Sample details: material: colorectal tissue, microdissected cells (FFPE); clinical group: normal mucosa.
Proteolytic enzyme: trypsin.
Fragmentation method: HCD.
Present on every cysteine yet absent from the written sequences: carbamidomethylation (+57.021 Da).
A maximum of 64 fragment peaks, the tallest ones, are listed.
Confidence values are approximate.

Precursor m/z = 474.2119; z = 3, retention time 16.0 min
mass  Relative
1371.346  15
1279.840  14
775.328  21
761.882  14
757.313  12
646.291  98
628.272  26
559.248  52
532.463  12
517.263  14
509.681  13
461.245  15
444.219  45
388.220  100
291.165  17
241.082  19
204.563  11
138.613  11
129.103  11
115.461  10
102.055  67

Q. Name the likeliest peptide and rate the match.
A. RASEDSEEEPSGK
Chance of being right: 0.99

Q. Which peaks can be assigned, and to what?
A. {"immonium E": 102.055, "y1-H2O": 129.103, "y3": 291.165, "y4": 388.220, "b4": 444.219, "y5": 517.263, "b5": 559.248, "b6-H2O": 628.272, "b6": 646.291, "b7-H2O": 757.313, "b7": 775.328}

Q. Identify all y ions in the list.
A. y3, y4 and y5.